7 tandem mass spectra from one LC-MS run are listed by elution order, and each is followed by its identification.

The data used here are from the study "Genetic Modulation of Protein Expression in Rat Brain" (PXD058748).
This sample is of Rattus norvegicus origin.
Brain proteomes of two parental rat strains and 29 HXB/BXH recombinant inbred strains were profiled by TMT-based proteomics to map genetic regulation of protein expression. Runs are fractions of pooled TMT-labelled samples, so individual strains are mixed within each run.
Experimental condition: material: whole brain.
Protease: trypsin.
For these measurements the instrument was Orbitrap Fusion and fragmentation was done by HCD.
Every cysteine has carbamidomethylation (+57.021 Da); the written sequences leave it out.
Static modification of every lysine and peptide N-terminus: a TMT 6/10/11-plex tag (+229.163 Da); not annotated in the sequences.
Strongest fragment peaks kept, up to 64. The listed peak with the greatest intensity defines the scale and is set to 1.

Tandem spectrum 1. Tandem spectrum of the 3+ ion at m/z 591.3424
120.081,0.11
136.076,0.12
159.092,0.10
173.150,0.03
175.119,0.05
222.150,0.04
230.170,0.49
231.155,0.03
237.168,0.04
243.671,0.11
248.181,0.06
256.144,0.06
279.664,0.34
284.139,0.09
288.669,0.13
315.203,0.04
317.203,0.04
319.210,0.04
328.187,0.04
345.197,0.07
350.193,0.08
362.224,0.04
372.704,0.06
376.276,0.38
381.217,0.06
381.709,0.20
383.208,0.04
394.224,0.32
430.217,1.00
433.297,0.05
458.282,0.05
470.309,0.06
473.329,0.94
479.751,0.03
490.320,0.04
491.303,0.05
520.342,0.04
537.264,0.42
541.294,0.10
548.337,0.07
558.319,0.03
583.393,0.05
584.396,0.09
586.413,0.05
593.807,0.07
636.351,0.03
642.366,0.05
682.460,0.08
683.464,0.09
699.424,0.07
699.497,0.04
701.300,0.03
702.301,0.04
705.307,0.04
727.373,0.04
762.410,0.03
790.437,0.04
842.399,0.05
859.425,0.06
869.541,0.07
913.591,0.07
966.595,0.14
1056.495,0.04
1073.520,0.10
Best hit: MHEAIFDLLPK [0.85]
Neutral mass: 1771.005 Da
Peak assignments: 120.08 (Imm-F), 230.17 (whole tag), 237.17 (y(2)++), 376.28 (y(1)), 473.33 (y(2)), 479.75 (b(6)++), 537.26 (b(7)++), 586.41 (y(3)), 593.81 (b(8)++), 699.50 (y(4)), 1073.52 (b(7))

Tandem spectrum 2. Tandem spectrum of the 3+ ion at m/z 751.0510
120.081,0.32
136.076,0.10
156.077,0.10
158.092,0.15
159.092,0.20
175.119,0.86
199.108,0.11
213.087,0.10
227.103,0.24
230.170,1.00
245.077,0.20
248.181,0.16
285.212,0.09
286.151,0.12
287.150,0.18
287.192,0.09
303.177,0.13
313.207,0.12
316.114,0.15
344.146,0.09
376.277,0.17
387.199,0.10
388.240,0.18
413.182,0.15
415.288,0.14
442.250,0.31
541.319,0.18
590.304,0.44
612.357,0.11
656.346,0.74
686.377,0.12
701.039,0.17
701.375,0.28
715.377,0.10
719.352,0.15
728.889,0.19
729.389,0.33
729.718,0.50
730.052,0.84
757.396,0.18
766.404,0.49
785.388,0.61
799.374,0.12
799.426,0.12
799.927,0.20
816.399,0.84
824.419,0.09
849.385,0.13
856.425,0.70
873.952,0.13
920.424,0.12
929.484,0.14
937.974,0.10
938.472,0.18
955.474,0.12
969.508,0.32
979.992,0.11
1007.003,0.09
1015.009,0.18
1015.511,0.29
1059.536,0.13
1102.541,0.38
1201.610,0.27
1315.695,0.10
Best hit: M[Oxidation]EVDEALVFRPEWTQR [0.99]
Neutral mass: 2250.131 Da
Peak assignments: 120.08 (Imm-F), 158.09 (y(1)-NH3), 159.09 (Imm-W), 175.12 (y(1)), 230.17 (whole tag), 286.15 (y(2)-NH3), 303.18 (y(2)), 316.11 (internal DEA), 344.15 (internal EVD), 387.20 (y(3)-NH3), 413.18 (internal PEW), 442.25 (b(2)-CH4SO), 541.32 (b(3)-CH4SO), 590.30 (y(4)), 656.35 (b(4)-CH4SO), 719.35 (y(5)), 729.72 (p-CH4SO+++), 730.05 (p-CH4SO+++ 13C), 757.40 (y(12)-H2O++), 766.40 (y(12)++), 785.39 (b(5)-CH4SO), 799.37 (y(6)-NH3), 816.40 (y(6)), 849.39 (b(5)), 856.43 (b(6)-CH4SO), 920.42 (b(6)), 937.97 (y(15)++), 938.47 (y(15)++ 13C), 955.47 (y(7)-NH3), 969.51 (b(7)-CH4SO), 1102.54 (y(8)-NH3), 1201.61 (y(9)-NH3)

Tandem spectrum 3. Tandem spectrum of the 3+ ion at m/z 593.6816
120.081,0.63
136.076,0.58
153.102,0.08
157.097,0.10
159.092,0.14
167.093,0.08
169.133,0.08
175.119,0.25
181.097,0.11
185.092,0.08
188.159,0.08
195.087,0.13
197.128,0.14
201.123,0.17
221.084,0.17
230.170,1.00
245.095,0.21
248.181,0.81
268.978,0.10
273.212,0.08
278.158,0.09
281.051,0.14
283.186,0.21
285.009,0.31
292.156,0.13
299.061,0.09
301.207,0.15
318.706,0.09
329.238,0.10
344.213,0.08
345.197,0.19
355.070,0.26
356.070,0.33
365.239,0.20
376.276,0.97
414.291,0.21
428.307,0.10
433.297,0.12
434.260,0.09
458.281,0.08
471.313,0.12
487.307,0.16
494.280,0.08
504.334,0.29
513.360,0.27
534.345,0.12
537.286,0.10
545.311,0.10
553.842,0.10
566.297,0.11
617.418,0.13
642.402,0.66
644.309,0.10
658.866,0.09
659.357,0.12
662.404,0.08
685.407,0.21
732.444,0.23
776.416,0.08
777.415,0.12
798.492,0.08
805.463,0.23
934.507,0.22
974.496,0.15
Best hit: ALVEYEIDLQK [0.99]
Neutral mass: 1778.023 Da
Peak assignments: 136.08 (Imm-Y), 230.17 (whole tag), 273.21 (a(1)), 301.21 (b(1)), 376.28 (y(1)), 414.29 (b(2)), 487.31 (y(2)-NH3), 504.33 (y(2)), 513.36 (b(3)), 617.42 (y(3)), 642.40 (b(4)), 732.44 (y(4)), 805.46 (b(5)), 934.51 (b(6))

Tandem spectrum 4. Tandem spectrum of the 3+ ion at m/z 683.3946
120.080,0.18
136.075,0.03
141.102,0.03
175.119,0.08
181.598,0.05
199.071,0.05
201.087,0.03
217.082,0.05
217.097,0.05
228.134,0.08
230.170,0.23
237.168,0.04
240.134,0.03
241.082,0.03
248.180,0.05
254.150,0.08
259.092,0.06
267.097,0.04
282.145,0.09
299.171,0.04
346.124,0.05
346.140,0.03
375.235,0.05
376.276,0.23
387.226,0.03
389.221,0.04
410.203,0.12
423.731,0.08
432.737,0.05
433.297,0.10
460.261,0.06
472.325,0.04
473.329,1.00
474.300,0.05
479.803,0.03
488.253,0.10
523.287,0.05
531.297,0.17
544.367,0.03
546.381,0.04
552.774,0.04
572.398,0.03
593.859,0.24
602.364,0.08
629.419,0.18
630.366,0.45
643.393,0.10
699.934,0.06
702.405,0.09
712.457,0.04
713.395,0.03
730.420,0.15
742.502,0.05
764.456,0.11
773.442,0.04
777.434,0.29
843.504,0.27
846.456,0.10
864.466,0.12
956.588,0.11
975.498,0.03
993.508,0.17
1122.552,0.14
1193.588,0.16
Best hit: TEAVFSEEALIGVPK [0.99]
Neutral mass: 2047.162 Da
Peak assignments: 120.08 (Imm-F), 199.07 (internal SE-H2O), 201.09 (internal EA), 217.08 (internal SE), 230.17 (whole tag), 237.17 (y(2)++), 241.08 (internal EE-H2O), 254.15 (internal GVP), 259.09 (internal EE), 346.12 (internal SEE), 376.28 (y(1)), 460.26 (b(2)), 473.33 (y(2)), 531.30 (b(3)), 572.40 (y(3)), 629.42 (y(4)), 630.37 (b(4)), 742.50 (y(5)), 777.43 (b(5)), 846.46 (b(6)-H2O), 864.47 (b(6)), 975.50 (b(7)-H2O), 993.51 (b(7)), 1122.55 (b(8)), 1193.59 (b(9))

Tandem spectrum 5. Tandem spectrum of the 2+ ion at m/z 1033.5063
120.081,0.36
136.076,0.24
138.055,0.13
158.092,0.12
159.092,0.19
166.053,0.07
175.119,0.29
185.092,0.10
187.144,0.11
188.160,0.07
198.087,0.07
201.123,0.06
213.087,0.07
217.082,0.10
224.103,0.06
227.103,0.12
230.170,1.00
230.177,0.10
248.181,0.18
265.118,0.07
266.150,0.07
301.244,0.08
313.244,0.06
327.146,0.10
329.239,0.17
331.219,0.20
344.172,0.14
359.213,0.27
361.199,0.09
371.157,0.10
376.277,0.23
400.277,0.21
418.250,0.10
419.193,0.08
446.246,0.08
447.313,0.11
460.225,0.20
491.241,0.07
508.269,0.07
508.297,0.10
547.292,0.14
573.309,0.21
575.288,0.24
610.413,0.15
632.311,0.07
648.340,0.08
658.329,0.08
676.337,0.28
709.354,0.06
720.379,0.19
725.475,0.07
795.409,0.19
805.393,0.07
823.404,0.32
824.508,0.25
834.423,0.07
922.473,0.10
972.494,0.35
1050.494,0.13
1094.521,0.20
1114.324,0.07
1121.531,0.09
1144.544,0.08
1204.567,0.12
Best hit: ESETFVGDYTLSFWR [0.99]
Neutral mass: 2064.998 Da
Peak assignments: 120.08 (Imm-F), 136.08 (Imm-Y), 158.09 (y(1)-NH3), 159.09 (Imm-W), 175.12 (y(1)), 201.12 (internal LS), 217.08 (internal SE), 230.17 (whole tag), 265.12 (internal YT), 331.22 (a(1)), 344.17 (y(2)-NH3), 359.21 (b(1)), 361.20 (y(2)), 418.25 (a(2)), 419.19 (internal FVGD), 446.25 (b(2)), 491.24 (y(3)-NH3), 508.27 (y(3)), 547.29 (a(3)), 575.29 (b(3)), 648.34 (a(4)), 658.33 (b(4)-H2O), 676.34 (b(4)), 795.41 (a(5)), 805.39 (b(5)-H2O), 823.40 (b(5)), 922.47 (b(6)), 972.49 (y(7)), 1094.52 (b(8)), 1144.54 (y(9))

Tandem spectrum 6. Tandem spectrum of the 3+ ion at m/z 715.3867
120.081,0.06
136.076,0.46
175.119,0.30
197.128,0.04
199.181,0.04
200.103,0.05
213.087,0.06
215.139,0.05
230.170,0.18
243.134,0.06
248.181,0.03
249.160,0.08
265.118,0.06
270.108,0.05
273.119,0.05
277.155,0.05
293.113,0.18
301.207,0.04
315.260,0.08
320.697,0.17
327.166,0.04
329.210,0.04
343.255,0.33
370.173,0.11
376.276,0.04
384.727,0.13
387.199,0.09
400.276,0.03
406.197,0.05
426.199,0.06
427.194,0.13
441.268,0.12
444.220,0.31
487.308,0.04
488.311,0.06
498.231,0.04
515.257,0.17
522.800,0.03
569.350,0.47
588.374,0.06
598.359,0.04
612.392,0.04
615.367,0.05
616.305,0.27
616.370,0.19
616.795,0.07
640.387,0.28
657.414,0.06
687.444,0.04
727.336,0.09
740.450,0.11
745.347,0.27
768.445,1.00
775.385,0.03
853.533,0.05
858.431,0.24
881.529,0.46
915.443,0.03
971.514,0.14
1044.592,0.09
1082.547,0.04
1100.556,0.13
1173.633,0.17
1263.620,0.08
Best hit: LPEAQLYELLETAGPDR [0.99]
Neutral mass: 2143.138 Da
Peak assignments: 136.08 (Imm-Y), 175.12 (y(1)), 200.10 (internal AQ), 213.09 (internal PD), 215.14 (internal EL-CO), 230.17 (whole tag), 243.13 (internal EL), 249.16 (internal LY-CO), 265.12 (internal YE-CO), 270.11 (internal GPD), 273.12 (y(2)-NH3), 277.16 (internal LY), 293.11 (internal YE), 315.26 (a(1)), 327.17 (internal TAGP), 343.26 (b(1)), 370.17 (y(3)-NH3), 387.20 (y(3)), 406.20 (internal LYE), 426.20 (internal PEAQ), 427.19 (y(4)-NH3), 444.22 (y(4)), 498.23 (y(5)-NH3), 515.26 (y(5)), 569.35 (b(3)), 612.39 (a(4)), 616.31 (y(6)), 640.39 (b(4)), 727.34 (y(7)-H2O), 740.45 (a(5)), 745.35 (y(7)), 768.45 (b(5)), 853.53 (a(6)), 858.43 (y(8)), 881.53 (b(6)), 971.51 (y(9)), 1044.59 (b(7)), 1082.55 (y(10)-H2O), 1100.56 (y(10)), 1173.63 (b(8)), 1263.62 (y(11))

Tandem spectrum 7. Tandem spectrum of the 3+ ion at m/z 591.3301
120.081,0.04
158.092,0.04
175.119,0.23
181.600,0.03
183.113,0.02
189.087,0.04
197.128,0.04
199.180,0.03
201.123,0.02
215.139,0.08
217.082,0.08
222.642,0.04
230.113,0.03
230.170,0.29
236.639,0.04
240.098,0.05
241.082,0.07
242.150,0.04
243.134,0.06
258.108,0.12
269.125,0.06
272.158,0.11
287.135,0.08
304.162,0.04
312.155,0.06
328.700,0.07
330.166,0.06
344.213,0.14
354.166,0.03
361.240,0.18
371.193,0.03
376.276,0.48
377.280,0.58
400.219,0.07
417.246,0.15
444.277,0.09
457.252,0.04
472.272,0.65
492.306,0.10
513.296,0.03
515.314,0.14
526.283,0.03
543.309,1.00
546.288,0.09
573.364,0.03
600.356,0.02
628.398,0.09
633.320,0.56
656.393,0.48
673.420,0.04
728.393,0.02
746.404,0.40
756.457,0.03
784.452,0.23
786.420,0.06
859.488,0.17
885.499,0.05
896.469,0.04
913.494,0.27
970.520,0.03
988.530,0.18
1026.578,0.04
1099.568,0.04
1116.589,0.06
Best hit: NQALQELISELER [0.99]
Neutral mass: 1770.968 Da
Peak assignments: 158.09 (y(1)-NH3), 175.12 (y(1)), 183.11 (internal IS-H2O), 189.09 (internal SE-CO), 201.12 (internal IS), 215.14 (internal EL-CO), 217.08 (internal SE), 230.11 (internal QE-CO), 230.17 (whole tag), 240.10 (internal QE-H2O), 242.15 (internal LQ), 243.13 (internal EL), 258.11 (internal QE), 287.14 (y(2)-NH3), 304.16 (y(2)), 312.16 (internal ISE-H2O), 330.17 (internal ISE), 344.21 (b(1)), 371.19 (internal LQE), 400.22 (y(3)-NH3), 417.25 (y(3)), 444.28 (a(2)), 472.27 (b(2)), 515.31 (a(3)), 526.28 (b(3)-NH3), 543.31 (b(3)), 546.29 (y(4)), 628.40 (a(4)), 633.32 (y(5)), 656.39 (b(4)), 728.39 (y(6)-H2O), 746.40 (y(6)), 756.46 (a(5)), 784.45 (b(5)), 859.49 (y(7)), 885.50 (a(6)), 896.47 (b(6)-NH3), 913.49 (b(6)), 970.52 (y(8)-H2O), 988.53 (y(8)), 1026.58 (b(7)), 1099.57 (y(9)-NH3), 1116.59 (y(9))